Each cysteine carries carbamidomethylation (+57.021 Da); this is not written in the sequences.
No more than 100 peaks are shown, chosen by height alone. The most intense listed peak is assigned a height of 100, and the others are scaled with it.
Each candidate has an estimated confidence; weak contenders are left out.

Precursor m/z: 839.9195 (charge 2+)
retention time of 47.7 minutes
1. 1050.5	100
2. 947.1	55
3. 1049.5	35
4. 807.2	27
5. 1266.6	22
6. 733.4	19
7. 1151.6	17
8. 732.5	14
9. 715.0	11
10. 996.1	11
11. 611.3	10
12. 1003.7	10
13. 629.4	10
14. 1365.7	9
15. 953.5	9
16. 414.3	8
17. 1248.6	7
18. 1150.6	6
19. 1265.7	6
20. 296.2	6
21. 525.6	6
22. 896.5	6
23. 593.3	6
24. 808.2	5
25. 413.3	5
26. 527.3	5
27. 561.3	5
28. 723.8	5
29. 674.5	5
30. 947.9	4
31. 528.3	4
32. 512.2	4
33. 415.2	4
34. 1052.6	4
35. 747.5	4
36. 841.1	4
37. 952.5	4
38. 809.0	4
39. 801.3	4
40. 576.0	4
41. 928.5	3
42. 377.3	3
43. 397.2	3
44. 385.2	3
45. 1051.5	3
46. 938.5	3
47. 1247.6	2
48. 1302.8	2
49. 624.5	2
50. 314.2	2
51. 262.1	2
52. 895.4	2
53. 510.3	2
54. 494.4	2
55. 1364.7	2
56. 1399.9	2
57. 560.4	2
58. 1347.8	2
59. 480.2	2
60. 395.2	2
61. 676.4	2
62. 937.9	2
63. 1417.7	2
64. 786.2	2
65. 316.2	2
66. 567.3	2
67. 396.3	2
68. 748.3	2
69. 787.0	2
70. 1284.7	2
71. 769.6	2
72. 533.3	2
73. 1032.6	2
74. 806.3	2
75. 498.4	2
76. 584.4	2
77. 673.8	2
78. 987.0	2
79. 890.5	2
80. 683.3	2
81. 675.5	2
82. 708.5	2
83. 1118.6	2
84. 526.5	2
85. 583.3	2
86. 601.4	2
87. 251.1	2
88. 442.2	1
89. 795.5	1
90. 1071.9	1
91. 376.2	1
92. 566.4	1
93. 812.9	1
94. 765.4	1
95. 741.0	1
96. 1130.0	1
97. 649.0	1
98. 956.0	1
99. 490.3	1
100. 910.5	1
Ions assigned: 262.1 y2; 377.3 y3; 561.3 y5; 676.4 y6; 733.4 y7; 896.5 y8; 953.5 y9; 1050.5 y10; 1151.6 y11; 1266.6 y12; 1365.7 y13; 314.2 b3; 413.3 b4; 528.3 b5; 629.4 b6; 1003.7 b10; 1302.8 b13; 1248.6 y12-H2O; 296.2 b3-H2O; 395.2 b4-H2O; 510.3 b5-H2O; 611.3 b6-H2O; 928.5 b9-H2O; 1399.9 b14-H2O; 385.2 a4; 1051.5 y10 13C
Likeliest peptide: LTVVDTPGYGDAIN(deam)SR
Probability: 99%
Elemental formula: C72H115N19O27; Precursor mass error: +2.1 ppm; Share of listed intensity explained: 44%; Bond coverage: 11 of 15; Stretches of unproven order: L1-V3, A12-I13, S15-R16

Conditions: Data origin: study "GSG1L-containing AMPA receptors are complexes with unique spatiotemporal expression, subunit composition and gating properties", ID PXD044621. The sample was taken from Rattus norvegicus. Sample details: material: brain membranes; extract: affinity purified protein complexes, in-gel tryptic digest. Digestion of the proteins employed trypsin. Data acquired on LTQ Orbitrap Elite. Low-resolution MS/MS; allow 0.5 m/z on fragment masses.